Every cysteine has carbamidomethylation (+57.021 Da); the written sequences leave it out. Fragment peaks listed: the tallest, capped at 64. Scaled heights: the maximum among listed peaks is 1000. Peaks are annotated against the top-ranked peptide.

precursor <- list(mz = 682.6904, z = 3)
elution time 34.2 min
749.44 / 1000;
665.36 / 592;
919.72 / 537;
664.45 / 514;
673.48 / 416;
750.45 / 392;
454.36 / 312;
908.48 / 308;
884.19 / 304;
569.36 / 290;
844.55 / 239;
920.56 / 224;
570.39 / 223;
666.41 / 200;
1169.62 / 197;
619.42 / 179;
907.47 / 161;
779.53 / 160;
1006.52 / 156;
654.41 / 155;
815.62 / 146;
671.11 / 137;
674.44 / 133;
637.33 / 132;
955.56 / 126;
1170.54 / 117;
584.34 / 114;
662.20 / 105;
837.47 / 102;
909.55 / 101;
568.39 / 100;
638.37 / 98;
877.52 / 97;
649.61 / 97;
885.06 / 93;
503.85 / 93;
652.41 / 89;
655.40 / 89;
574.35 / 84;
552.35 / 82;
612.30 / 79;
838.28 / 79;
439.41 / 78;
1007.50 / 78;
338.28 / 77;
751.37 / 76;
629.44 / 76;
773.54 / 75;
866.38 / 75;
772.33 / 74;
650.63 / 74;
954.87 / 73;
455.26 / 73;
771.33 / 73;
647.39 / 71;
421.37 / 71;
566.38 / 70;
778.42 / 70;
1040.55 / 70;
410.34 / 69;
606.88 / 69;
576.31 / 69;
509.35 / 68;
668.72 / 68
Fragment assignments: y7 749.44, y16++ 919.72, y7 13C 750.45, b8++ 454.36, y15++ 884.19, b10 1169.62, b8 907.47, b9 1006.52, y14++ 815.62, y17+++ 637.33, b10 13C 1170.54, y8 877.52, b11++ 649.61, b9++ 503.85, y6 652.41, y8++ 439.41, b9 13C 1007.50, b6 629.44, y9 1040.55, b10-H2O++ 576.31
Top candidate: HAAHLVYDVYKPGSFVSR (prob. 99%)
PTMs: none
Molecular formula: C95H140N26O25
Monoisotopic mass: 2045.0483 Da
Intensity explained: 40%

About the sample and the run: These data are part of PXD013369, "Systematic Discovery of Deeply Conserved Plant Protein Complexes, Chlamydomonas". The material is from Chlamydomonas reinhardtii. Sample details: run type: fraction series; material: whole cells; fraction: 50. Digestion: trypsin. Fragment ions were generated by CID. Expect fragment mass errors of up to 0.5 m/z.